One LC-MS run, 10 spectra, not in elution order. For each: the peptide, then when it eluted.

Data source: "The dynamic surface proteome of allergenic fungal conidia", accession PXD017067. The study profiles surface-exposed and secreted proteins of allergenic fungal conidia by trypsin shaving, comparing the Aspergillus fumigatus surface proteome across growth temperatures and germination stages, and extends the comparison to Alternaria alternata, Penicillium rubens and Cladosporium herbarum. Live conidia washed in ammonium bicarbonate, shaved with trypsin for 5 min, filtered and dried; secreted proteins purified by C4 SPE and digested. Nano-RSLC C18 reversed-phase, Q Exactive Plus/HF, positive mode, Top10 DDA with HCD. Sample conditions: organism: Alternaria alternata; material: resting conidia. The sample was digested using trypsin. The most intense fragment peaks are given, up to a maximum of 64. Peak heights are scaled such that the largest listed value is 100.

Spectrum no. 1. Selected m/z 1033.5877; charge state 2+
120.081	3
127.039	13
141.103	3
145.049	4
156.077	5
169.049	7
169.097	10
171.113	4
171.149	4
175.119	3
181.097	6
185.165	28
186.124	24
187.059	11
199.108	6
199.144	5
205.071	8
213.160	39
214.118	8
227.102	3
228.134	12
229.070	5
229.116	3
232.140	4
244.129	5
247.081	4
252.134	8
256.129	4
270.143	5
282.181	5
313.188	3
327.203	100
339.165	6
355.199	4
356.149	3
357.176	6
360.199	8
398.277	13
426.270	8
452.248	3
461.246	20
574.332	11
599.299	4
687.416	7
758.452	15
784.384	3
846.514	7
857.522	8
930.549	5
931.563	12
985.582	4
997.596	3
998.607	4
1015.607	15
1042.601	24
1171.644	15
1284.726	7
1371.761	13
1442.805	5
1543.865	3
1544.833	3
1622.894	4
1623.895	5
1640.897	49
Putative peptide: VINVPTASLEGQVALITGAGR
Reliability: 99%
Alternatives: none in contention
Peak assignments:
y1+: 175.119
y2+: 232.140
y4+: 360.199
y5+: 461.246
y6+: 574.332
y7+: 687.416
y8+: 758.452
y9+: 857.522
y10+: 985.582
y11+: 1042.601
y12+: 1171.644
y13+: 1284.726
y14+: 1371.761
y15+: 1442.805
y17+: 1640.897
b2+: 213.160
b3+: 327.203
b4+: 426.270
y17-H2O+: 1622.894
a2+: 185.165
a4+: 398.277
int. VA: 171.113
int. PT-H2O: 181.097
int. NV-CO: 186.124
int. PT: 199.108
int. NV: 214.118
int. IN: 228.134
int. PTA-H2O: 252.134
int. PTA: 270.143
int. PTAS: 357.176
y17-H2O+ isotope: 1623.895
RT: 47.5 min

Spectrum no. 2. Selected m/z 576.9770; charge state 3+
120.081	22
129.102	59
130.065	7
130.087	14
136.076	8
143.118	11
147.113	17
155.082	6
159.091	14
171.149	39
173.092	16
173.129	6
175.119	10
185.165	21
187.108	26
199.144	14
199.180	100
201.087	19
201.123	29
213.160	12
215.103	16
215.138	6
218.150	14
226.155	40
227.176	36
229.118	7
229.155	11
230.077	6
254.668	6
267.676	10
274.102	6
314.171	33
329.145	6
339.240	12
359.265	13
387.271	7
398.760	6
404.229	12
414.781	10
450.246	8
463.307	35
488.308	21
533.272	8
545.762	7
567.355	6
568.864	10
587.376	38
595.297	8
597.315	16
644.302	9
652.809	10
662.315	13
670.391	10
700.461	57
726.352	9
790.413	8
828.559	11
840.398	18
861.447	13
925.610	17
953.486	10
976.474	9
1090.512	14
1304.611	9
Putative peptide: IIVVDVNDAKEEWAK
Reliability: 99%
Alternatives: none in contention
Peak assignments:
y1+: 147.113
y2+: 218.150
y3+: 404.229
y4+: 533.272
y5+: 662.315
y6+: 790.413
y7+: 861.447
y8+: 976.474
y9+: 1090.512
y9++: 545.762
y10++: 595.297
y11+: 1304.611
y11++: 652.809
b2+: 227.176
y1-H2O+: 129.102
y1-NH3+: 130.087
y2-NH3+: 201.123
y5-H2O+: 644.302
a2+: 199.180
int. VVD: 314.171
int. DVN: 329.145
immonium W: 159.091
RT: 35.4 min

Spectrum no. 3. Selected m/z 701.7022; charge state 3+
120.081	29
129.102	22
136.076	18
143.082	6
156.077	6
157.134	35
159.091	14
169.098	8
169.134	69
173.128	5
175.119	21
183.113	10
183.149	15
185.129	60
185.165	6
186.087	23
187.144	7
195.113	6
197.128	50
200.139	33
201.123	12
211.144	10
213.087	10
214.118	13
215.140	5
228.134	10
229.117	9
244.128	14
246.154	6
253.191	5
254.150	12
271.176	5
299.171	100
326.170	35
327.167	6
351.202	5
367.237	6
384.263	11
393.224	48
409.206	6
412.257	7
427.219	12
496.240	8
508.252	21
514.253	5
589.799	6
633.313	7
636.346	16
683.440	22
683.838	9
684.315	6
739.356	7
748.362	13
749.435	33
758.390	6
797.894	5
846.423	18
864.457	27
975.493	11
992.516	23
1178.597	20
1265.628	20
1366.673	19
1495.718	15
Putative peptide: IANLPVETSWQDLKDFAR
Reliability: 99%
Alternatives: none in contention
Peak assignments:
y1+: 175.119
y2+: 246.154
y3+: 393.224
y4+: 508.252
y5+: 636.346
y6+: 749.435
y7+: 864.457
y8+: 992.516
y9+: 1178.597
y9++: 589.799
y10+: 1265.628
y10++: 633.313
y11+: 1366.673
y11++: 683.838
y12+: 1495.718
y12++: 748.362
y13++: 797.894
y14++: 846.423
b2+: 185.129
b3+: 299.171
b4+: 412.257
y8-NH3+: 975.493
y12-H2O++: 739.356
a2+: 157.134
a3+: 271.176
a4+: 384.263
int. PV-CO: 169.134
int. LP-CO: 183.149
int. AN: 186.087
int. PV: 197.128
int. NL-CO: 200.139
int. VE-CO: 201.123
int. LP: 211.144
int. NL: 228.134
int. VE: 229.117
int. KD: 244.128
int. PVE: 326.170
int. PVET: 427.219
int. PVETS: 514.253
immonium F: 120.081
immonium W: 159.091
RT: 44.0 min

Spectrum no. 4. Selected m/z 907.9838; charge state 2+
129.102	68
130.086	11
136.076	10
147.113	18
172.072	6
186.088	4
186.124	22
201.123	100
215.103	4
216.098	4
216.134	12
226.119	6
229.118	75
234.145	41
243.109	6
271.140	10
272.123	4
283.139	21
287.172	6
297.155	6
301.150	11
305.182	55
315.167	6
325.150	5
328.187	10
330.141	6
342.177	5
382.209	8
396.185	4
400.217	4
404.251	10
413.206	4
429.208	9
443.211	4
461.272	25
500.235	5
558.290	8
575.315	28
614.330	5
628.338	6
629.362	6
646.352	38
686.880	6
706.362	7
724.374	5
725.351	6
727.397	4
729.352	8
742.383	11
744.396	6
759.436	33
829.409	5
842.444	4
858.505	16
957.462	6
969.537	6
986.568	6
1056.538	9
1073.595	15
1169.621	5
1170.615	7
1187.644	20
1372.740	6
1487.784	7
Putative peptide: DIVDGKNSQVLANGVASK
Reliability: 99%
Alternatives: none in contention
Peak assignments:
y1+: 147.113
y2+: 234.145
y3+: 305.182
y4+: 404.251
y5+: 461.272
y6+: 575.315
y7+: 646.352
y8+: 759.436
y9+: 858.505
y10+: 986.568
y11+: 1073.595
y12+: 1187.644
y14+: 1372.740
y14++: 686.880
y15+: 1487.784
y15++: 744.396
b2+: 229.118
b3+: 328.187
b4+: 443.211
b5+: 500.235
b8+: 829.409
b9+: 957.462
b10+: 1056.538
b11+: 1169.621
b14++: 706.362
y1-H2O+: 129.102
y1-NH3+: 130.086
y2-H2O+: 216.134
y3-H2O+: 287.172
y6-NH3+: 558.290
y10-NH3+: 969.537
y12-NH3+: 1170.615
b7-NH3+: 725.351
a2+: 201.123
int. NG: 172.072
int. AN: 186.088
int. GK: 186.124
int. VD: 215.103
int. SQ: 216.098
int. ANG: 243.109
int. NGV: 271.140
int. VDG: 272.123
int. SQV-H2O: 297.155
int. DGK: 301.150
int. SQV: 315.167
int. NSQ: 330.141
int. ANGV: 342.177
int. VDGK: 400.217
int. NSQV: 429.208
RT: 25.1 min

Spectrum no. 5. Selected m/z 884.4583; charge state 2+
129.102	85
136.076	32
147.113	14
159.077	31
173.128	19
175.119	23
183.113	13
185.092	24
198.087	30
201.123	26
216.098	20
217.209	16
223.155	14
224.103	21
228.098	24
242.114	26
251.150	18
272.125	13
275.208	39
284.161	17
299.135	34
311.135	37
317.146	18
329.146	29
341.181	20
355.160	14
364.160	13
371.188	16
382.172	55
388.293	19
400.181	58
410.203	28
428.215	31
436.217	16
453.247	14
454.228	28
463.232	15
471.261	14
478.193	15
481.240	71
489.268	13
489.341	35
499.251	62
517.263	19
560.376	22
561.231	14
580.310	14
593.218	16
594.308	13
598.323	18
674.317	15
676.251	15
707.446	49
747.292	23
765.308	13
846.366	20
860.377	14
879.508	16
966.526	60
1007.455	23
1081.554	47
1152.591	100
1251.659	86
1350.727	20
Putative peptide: ASGTTVVADSGDFATIKK
Reliability: 99%
Alternatives: none in contention
Peak assignments:
y1+: 147.113
y2+: 275.208
y3+: 388.293
y4+: 489.341
y5+: 560.376
y6+: 707.446
y9+: 966.526
y10+: 1081.554
y11+: 1152.591
y12+: 1251.659
y13+: 1350.727
b2+: 159.077
b3+: 216.098
b4+: 317.146
b6+: 517.263
y1-H2O+: 129.102
b3-H2O+: 198.087
b4-H2O+: 299.135
b5-H2O+: 400.181
b6-H2O+: 499.251
b7-H2O+: 598.323
a6+: 489.268
int. TV-CO: 173.128
int. TV-H2O: 183.113
int. TV: 201.123
RT: 24.7 min

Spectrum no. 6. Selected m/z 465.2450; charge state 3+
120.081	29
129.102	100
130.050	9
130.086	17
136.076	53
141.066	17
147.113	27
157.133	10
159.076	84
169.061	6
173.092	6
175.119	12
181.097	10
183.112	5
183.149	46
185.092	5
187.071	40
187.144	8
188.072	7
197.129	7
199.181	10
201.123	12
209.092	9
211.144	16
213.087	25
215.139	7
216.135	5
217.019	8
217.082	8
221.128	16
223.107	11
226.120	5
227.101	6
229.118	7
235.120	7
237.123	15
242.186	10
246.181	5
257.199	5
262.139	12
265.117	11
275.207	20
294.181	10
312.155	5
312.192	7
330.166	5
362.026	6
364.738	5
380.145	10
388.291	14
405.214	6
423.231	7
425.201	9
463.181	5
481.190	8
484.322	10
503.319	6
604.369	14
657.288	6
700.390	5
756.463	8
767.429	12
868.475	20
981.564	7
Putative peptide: DAEPLTYTDIKK
Reliability: 99%
Alternatives: none in contention
Peak assignments:
y1+: 147.113
y2+: 275.207
y3+: 388.291
y4+: 503.319
y5+: 604.369
y6+: 767.429
y7+: 868.475
y8+: 981.564
b2+: 187.071
y1-H2O+: 129.102
y1-NH3+: 130.086
y2-H2O+: 257.199
b2-H2O+: 169.061
a2+: 159.076
int. PLT-H2O: 294.181
int. TDI-H2O: 312.155
int. PLT: 312.192
int. TDI: 330.166
int. YTD: 380.145
int. TYTD: 481.190
immonium Y: 136.076
b2+ isotope: 188.072
RT: 23.5 min

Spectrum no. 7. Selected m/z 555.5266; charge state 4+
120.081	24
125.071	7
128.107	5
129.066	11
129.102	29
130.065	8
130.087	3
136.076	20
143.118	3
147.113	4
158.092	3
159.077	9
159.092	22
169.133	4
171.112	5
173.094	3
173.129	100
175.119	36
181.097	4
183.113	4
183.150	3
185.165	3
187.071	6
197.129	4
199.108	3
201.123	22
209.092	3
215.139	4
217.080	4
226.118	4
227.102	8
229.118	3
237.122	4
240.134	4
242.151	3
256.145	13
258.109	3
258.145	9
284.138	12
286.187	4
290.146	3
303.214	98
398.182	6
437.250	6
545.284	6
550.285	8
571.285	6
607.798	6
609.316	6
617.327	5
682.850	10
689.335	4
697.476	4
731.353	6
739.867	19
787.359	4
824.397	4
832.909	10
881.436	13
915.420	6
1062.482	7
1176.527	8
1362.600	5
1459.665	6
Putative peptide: SLGAEPWNFQTDREGLDKR
Reliability: 99%
Alternatives: none in contention
Peak assignments:
y1+: 175.119
y2+: 303.214
y7++: 437.250
y9++: 545.284
y10++: 609.316
y11++: 682.850
y12++: 739.867
y13++: 832.909
y14++: 881.436
b2+: 201.123
b3+: 258.145
y1-NH3+: 158.092
y2-NH3+: 286.187
y12-NH3++: 731.353
y13-NH3++: 824.397
b2-H2O+: 183.113
b3-H2O+: 240.134
a2+: 173.129
int. GA: 129.066
int. LG-CO: 143.118
int. EG-CO: 159.077
int. LG: 171.112
int. EG: 187.071
int. EP-CO: 199.108
int. EP-H2O: 209.092
int. TD: 217.080
int. EP: 227.102
int. LD: 229.118
int. LGA: 242.151
int. PW-CO: 256.145
int. GAE: 258.109
int. PW: 284.138
int. PWN: 398.182
immonium F: 120.081
immonium W: 159.092
RT: 31.7 min

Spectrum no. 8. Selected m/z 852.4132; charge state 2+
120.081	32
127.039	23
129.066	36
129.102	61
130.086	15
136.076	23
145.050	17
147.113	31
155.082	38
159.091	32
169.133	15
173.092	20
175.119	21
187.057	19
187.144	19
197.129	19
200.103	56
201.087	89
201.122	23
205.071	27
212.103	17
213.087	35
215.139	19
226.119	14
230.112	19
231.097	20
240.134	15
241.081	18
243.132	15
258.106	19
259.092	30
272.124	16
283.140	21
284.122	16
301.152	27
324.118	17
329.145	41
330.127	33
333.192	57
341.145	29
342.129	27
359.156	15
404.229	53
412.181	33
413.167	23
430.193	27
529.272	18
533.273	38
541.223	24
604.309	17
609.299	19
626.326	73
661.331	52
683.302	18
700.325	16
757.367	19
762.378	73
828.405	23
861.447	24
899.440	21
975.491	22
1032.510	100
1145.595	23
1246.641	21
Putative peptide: GAAEETIGNVTGAEAWK
Reliability: 99%
Alternatives: none in contention
Peak assignments:
y1+: 147.113
y2+: 333.192
y3+: 404.229
y4+: 533.273
y5+: 604.309
y6+: 661.331
y7+: 762.378
y8+: 861.447
y9+: 975.491
y10+: 1032.510
y11+: 1145.595
y12+: 1246.641
b2+: 129.066
b3+: 200.103
b4+: 329.145
y1-H2O+: 129.102
y1-NH3+: 130.086
b6-H2O+: 541.223
a4+: 301.152
int. TGA-H2O: 212.103
int. TGA: 230.112
int. AAE: 272.124
int. AEE: 330.127
int. TGAE: 359.156
immonium W: 159.091
RT: 35.2 min

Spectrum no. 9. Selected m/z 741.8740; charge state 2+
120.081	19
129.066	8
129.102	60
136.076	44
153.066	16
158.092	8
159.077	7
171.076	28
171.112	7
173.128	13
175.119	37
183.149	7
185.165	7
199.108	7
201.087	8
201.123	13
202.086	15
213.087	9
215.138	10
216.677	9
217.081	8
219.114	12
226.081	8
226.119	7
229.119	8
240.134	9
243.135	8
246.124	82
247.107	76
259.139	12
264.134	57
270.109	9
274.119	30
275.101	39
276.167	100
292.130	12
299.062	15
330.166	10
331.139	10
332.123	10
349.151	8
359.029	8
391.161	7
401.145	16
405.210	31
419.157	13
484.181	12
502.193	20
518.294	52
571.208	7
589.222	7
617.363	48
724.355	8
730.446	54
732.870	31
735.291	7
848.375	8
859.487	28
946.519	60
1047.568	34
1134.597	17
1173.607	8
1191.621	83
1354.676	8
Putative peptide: QYGSTSELVIETR
Reliability: 99%
Alternatives: none in contention
Peak assignments:
y1+: 175.119
y2+: 276.167
y3+: 405.210
y4+: 518.294
y5+: 617.363
y6+: 730.446
y7+: 859.487
y8+: 946.519
y9+: 1047.568
y10+: 1134.597
y11+: 1191.621
y12+: 1354.676
b2+: 292.130
b3+: 349.151
y1-NH3+: 158.092
y2-NH3+: 259.139
y11-H2O+: 1173.607
b2-H2O+: 274.119
b2-NH3+: 275.101
b3-H2O+: 331.139
b3-NH3+: 332.123
b4-NH3+: 419.157
b7-H2O+: 735.291
b8-H2O+: 848.375
a2+: 264.134
parent-H2O++: 732.870
int. EL-CO: 215.138
int. SE: 217.081
int. EL: 243.135
int. SEL: 330.166
immonium Y: 136.076
RT: 29.7 min

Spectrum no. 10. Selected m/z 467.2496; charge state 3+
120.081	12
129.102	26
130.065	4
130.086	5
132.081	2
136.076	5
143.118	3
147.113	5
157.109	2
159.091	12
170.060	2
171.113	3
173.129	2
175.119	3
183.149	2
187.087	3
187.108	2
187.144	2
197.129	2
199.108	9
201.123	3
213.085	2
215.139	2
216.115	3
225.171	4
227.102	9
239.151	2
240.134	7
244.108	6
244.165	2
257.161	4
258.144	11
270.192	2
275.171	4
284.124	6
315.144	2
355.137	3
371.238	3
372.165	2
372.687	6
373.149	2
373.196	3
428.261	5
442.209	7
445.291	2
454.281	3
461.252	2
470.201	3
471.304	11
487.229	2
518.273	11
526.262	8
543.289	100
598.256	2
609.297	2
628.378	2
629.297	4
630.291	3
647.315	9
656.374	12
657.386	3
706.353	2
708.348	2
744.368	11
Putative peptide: RLTGDLPEGWQK
Reliability: 99%
Alternatives: none in contention
Peak assignments:
y1+: 147.113
y2+: 275.171
y3+: 461.252
y4+: 518.273
y5+: 647.315
y6+: 744.368
y6++: 372.687
b2+: 270.192
b3+: 371.238
b4+: 428.261
b5+: 543.289
b6+: 656.374
y1-H2O+: 129.102
y1-NH3+: 130.086
y2-H2O+: 257.161
y2-NH3+: 258.144
y5-NH3+: 630.291
b5-NH3+: 526.262
a6+: 628.378
int. LT-CO: 187.144
int. LT-H2O: 197.129
int. PE-CO: 199.108
int. LT: 215.139
int. GW-CO: 216.115
int. PE: 227.102
int. GW: 244.108
int. PEG: 284.124
int. WQ: 315.144
int. EGW-H2O: 355.137
int. GWQ: 372.165
int. EGW: 373.149
int. PEGW: 470.201
immonium W: 159.091
RT: 24.7 min